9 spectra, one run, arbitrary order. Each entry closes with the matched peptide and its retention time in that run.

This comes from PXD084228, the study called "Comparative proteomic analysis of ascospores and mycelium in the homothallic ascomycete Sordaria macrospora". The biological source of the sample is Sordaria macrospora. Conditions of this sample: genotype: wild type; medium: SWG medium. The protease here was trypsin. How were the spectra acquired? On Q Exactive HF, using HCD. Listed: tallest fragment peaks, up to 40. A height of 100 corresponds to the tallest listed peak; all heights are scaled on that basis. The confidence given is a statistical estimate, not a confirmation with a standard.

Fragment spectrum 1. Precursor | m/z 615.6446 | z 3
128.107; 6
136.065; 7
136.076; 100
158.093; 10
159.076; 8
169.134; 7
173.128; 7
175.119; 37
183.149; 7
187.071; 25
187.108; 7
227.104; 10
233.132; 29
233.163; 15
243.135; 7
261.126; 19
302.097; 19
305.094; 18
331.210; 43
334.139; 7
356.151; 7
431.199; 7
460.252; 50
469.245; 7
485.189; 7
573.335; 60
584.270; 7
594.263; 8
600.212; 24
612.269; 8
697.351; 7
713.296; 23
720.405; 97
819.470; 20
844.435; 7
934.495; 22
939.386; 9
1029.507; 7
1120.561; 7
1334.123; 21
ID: M[Oxidation]ISTYLGEDVFLEGVR (0.99)
Identified fragments: 136.08 = imm Y | 158.09 = y1-NH3 | 159.08 = GE-CO internal | 175.12 = y1 | 187.07 = GE internal | 233.13 = a2 | 243.14 = LE internal | 261.13 = b2 | 302.10 = GED internal | 331.21 = y3 | 431.20 = b4-H2O | 460.25 = y4 | 573.34 = y5 | 584.27 = a5 | 594.26 = b5-H2O | 612.27 = b5 | 720.41 = y6 | 819.47 = y7 | 934.50 = y8 | 1120.56 = y10
RT: 67.6 min

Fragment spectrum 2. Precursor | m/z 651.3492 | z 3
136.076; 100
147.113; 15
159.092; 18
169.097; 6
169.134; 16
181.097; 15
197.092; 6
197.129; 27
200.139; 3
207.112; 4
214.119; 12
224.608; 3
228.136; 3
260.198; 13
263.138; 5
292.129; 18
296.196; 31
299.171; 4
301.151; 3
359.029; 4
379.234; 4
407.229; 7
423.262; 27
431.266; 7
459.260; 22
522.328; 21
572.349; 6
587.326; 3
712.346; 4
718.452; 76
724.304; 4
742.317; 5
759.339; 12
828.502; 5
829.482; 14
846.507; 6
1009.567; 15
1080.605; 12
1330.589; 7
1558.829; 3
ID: VNSSWANLAYQPVVYLK (0.99)
Identified fragments: 136.08 = imm Y | 147.11 = y1 | 159.09 = imm W | 169.13 = PV-CO internal | 197.09 = b2-NH3 | 197.13 = PV internal | 200.14 = NL-CO internal | 214.12 = b2 | 228.14 = NL internal | 260.20 = y2 | 263.14 = VY internal | 292.13 = YQ internal | 296.20 = PVV internal | 299.17 = ANL internal | 301.15 = b3 | 423.26 = y3 | 459.26 = PVVY internal | 522.33 = y4 | 718.45 = y6 | 742.32 = b7-NH3 | 759.34 = b7 | 829.48 = y7-NH3 | 846.51 = y7 | 1009.57 = y8 | 1080.61 = y9
RT: 65.9 min

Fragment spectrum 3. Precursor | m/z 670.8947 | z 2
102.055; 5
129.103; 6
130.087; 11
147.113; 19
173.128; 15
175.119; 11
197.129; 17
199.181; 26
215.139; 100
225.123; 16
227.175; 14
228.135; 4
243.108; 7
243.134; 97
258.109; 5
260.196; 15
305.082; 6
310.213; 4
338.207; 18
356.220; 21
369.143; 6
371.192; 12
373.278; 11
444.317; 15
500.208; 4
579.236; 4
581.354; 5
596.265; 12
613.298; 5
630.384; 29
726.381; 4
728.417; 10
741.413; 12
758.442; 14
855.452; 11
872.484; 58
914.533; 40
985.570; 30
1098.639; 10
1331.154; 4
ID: ELLLNQGEALIK (0.99)
Identified fragments: 102.06 = a1 | 129.10 = y1-H2O | 130.09 = y1-NH3 | 147.11 = y1 | 199.18 = LL-CO internal | 215.14 = a2 | 225.12 = b2-H2O | 227.18 = LL internal | 228.14 = LN internal | 243.11 = NQ internal | 243.13 = b2 | 258.11 = GEA internal | 260.20 = y2 | 338.21 = b3-H2O | 356.22 = b3 | 371.19 = GEAL internal | 373.28 = y3 | 444.32 = y4 | 630.38 = y6 | 741.41 = y7-NH3 | 758.44 = y7 | 855.45 = y8-NH3 | 872.48 = y8 | 985.57 = y9 | 1098.64 = y10
RT: 50.6 min

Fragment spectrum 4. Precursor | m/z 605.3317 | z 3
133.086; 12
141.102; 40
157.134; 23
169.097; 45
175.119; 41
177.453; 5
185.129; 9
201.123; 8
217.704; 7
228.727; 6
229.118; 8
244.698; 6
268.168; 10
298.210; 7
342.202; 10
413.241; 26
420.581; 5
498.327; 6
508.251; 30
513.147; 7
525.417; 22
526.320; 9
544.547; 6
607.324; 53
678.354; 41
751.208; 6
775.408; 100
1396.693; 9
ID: ALLDILDEGVPAVFADR (0.99)
Identified fragments: 141.10 = PA-CO internal | 157.13 = a2 | 169.10 = PA internal | 175.12 = y1 | 185.13 = b2 | 201.12 = LD-CO internal | 229.12 = LD internal | 268.17 = VPA internal | 298.21 = b3 | 342.20 = LLD internal | 413.24 = b4 | 498.33 = a5 | 508.25 = y4 | 526.32 = b5 | 607.32 = y5 | 678.35 = y6 | 775.41 = y7
RT: 84.1 min

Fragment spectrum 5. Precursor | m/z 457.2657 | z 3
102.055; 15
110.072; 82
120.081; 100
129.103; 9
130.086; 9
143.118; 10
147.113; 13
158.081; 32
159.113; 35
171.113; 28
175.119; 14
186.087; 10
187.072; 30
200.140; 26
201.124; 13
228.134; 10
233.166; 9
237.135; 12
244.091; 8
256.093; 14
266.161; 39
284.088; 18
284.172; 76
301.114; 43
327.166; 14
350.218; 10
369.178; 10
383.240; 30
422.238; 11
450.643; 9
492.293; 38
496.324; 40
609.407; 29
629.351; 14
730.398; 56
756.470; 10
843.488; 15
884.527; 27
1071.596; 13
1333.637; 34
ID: LGESVGAFIIVHK (0.99)
Identified fragments: 102.06 = imm E | 110.07 = imm H | 120.08 = imm F | 129.10 = y1-H2O | 130.09 = y1-NH3 | 143.12 = a2 | 147.11 = y1 | 171.11 = b2 | 187.07 = GE internal | 228.13 = VGA internal | 237.14 = VH internal | 266.16 = y2-H2O | 284.17 = y2 | 350.22 = IVH internal | 369.18 = b4-H2O | 383.24 = y3 | 496.32 = y4 | 609.41 = y5 | 756.47 = y6 | 884.53 = y8
Probable second peptide in the scan: IGQDLITHGFLR/3 at m/z 457.26, with 175.12 = y1 | 492.29 = y4 | 629.35 = y5 | 730.40 = y6 | 843.49 = y7 | 1071.60 = y9
RT: 43.0 min

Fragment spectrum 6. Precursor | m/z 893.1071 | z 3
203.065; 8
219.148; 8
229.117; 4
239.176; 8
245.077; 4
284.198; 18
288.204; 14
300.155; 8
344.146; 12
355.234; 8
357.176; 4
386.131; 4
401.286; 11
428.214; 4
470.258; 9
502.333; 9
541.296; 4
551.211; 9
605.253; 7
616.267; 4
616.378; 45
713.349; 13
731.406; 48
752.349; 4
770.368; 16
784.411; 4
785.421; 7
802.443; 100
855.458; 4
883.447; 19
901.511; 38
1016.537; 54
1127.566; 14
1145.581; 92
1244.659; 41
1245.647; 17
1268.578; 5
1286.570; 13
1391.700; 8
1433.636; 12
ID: VALADAGDGISDSNFVEDVADNTILR (0.99)
Identified fragments: 203.07 = SD internal | 229.12 = VE internal | 245.08 = ED internal | 284.20 = b3 | 288.20 = y2 | 300.16 = LAD internal | 344.15 = VED internal | 355.23 = b4 | 401.29 = y3 | 470.26 = b5 | 502.33 = y4 | 541.30 = b6 | 616.38 = y5 | 713.35 = b8 | 731.41 = y6 | 752.35 = b9-H2O | 770.37 = b9 | 785.42 = y7-NH3 | 802.44 = y7 | 855.46 = a10 | 883.45 = b10 | 901.51 = y8 | 1016.54 = y9 | 1127.57 = y10-H2O | 1145.58 = y10 | 1244.66 = y11 | 1268.58 = b14-H2O | 1286.57 = b14 | 1391.70 = y12 | 1433.64 = b15
RT: 78.4 min

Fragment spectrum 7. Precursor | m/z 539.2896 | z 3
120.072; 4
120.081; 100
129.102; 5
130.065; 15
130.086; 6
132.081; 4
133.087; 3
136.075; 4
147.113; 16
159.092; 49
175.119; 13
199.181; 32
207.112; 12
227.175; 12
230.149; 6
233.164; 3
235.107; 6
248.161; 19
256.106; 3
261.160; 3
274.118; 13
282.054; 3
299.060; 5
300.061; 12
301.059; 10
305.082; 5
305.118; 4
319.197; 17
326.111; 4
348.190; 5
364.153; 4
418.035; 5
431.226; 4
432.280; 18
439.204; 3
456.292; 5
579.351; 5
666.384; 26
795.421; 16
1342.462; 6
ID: LIWSSSFESFLATK (0.90)
Identified fragments: 120.08 = imm F | 129.10 = y1-H2O | 130.09 = y1-NH3 | 147.11 = y1 | 159.09 = imm W | 199.18 = a2 | 207.11 = SF-CO internal | 227.18 = b2 | 230.15 = y2-H2O | 233.16 = FL-CO internal | 235.11 = SF internal | 248.16 = y2 | 256.11 = WS-H2O internal | 261.16 = FL internal | 274.12 = WS internal | 319.20 = y3 | 348.19 = SFL internal | 364.15 = SFE internal | 432.28 = y4 | 579.35 = y5 | 666.38 = y6 | 795.42 = y7
RT: 73.6 min

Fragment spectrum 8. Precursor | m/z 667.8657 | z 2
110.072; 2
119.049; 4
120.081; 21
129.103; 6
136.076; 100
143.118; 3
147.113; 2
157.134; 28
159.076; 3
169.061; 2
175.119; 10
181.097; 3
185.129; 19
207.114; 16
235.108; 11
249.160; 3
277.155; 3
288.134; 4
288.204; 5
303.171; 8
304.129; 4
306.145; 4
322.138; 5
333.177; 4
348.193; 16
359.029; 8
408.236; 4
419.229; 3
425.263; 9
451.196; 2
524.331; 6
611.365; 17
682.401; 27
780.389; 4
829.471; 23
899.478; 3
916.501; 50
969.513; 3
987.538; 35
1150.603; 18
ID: ALYASFASVHLR (0.99)
Identified fragments: 110.07 = imm H | 120.08 = imm F | 136.08 = imm Y | 157.13 = a2 | 159.08 = AS internal | 175.12 = y1 | 185.13 = b2 | 207.11 = YA-CO internal | 235.11 = YA internal | 249.16 = LY-CO internal | 277.16 = LY internal | 288.13 = ASF-H2O internal | 288.20 = y2 | 304.13 = YAS-H2O internal | 306.15 = ASF internal | 322.14 = YAS internal | 348.19 = b3 | 408.24 = y3-NH3 | 419.23 = b4 | 425.26 = y3 | 524.33 = y4 | 611.37 = y5 | 682.40 = y6 | 829.47 = y7 | 899.48 = y8-NH3 | 916.50 = y8 | 987.54 = y9 | 1150.60 = y10
RT: 38.6 min

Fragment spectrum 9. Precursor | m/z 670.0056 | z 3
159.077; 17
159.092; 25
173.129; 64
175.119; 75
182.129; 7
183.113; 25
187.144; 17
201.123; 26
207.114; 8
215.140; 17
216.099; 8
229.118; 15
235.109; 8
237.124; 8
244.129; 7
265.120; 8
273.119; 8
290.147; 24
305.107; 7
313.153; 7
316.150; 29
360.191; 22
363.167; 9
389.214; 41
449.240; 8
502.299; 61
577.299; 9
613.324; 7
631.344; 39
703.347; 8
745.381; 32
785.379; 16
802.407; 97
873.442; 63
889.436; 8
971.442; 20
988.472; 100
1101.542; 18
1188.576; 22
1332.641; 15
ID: LTYAQSGVSIDAGNELVDR (0.99)
Identified fragments: 173.13 = SI-CO internal | 175.12 = y1 | 183.11 = SI-H2O internal | 187.14 = a2 | 201.12 = SI internal | 207.11 = YA-CO internal | 215.14 = b2 | 216.10 = QS internal | 229.12 = ID internal | 235.11 = YA internal | 237.12 = TY-CO internal | 244.13 = SGV internal | 265.12 = TY internal | 273.12 = y2-NH3 | 290.15 = y2 | 316.15 = SID internal | 360.19 = b3-H2O | 363.17 = YAQ internal | 389.21 = y3 | 449.24 = b4 | 502.30 = y4 | 577.30 = b5 | 613.32 = y5-H2O | 631.34 = y5 | 703.35 = b7-H2O | 745.38 = y6 | 785.38 = y7-NH3 | 802.41 = y7 | 873.44 = y8 | 889.44 = b9-H2O | 971.44 = y9-NH3 | 988.47 = y9 | 1188.58 = y11
RT: 46.6 min